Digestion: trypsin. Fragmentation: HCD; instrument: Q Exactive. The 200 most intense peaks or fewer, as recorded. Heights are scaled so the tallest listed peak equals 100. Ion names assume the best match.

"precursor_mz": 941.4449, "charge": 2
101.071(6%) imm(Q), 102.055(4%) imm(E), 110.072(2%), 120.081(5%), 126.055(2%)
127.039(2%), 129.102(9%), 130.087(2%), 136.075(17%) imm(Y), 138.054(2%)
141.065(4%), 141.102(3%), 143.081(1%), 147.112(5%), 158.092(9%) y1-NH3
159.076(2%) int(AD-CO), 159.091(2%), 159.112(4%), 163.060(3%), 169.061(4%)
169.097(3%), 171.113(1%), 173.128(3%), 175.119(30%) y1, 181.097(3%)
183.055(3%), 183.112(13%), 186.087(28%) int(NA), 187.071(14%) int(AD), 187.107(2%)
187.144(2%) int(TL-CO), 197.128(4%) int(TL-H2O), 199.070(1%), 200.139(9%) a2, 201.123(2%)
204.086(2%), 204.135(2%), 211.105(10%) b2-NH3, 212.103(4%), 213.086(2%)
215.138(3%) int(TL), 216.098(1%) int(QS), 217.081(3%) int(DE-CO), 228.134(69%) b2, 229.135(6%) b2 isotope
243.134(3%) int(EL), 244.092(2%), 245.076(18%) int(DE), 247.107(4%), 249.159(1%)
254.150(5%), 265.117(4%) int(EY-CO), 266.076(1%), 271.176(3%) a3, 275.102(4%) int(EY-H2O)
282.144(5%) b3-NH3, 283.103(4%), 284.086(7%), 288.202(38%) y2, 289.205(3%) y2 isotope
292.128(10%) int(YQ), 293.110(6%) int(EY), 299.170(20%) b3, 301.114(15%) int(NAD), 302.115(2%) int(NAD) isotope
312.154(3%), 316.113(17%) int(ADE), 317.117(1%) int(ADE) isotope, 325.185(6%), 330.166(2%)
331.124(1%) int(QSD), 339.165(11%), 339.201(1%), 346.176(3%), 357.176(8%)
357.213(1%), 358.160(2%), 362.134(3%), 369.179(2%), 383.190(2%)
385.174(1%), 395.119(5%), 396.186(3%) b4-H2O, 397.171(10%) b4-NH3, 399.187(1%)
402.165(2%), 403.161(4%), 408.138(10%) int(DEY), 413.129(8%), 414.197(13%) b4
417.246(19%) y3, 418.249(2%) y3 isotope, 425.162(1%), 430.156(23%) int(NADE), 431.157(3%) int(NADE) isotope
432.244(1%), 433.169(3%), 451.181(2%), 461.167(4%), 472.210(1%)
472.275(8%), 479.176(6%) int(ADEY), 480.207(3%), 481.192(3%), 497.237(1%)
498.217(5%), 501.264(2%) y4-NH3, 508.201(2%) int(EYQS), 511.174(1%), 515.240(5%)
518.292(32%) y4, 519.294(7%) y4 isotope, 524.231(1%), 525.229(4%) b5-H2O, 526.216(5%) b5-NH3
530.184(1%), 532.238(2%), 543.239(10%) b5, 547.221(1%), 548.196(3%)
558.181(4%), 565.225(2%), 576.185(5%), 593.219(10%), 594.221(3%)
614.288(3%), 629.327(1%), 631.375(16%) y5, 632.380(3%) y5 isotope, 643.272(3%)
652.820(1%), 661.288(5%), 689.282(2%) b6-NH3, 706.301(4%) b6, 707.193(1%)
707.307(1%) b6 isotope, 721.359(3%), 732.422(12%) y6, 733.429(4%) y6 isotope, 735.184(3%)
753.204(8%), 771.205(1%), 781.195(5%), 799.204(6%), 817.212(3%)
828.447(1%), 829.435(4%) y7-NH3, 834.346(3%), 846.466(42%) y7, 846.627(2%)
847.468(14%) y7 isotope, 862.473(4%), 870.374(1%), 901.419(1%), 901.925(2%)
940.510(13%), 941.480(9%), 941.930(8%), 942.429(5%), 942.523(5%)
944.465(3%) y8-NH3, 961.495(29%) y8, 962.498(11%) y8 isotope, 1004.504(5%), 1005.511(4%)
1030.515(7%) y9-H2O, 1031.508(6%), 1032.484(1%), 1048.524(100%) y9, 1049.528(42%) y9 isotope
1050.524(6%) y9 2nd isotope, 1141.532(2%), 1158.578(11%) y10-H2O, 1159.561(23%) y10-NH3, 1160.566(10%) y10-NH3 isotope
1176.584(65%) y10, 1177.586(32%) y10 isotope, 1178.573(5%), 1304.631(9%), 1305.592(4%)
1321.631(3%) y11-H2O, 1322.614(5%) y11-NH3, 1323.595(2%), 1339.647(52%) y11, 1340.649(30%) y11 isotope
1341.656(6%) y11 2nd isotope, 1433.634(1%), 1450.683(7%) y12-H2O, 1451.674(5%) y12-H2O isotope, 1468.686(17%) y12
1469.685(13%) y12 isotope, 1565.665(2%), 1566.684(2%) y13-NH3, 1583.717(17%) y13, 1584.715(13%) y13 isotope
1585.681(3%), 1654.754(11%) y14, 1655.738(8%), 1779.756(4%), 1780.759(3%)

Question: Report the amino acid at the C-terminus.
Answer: That is arginine (R).

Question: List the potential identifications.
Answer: INADEYQSDNTLTELR, confident

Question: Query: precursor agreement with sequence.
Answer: The theoretical m/z is 941.4449, which gives an error of 0.0 ppm.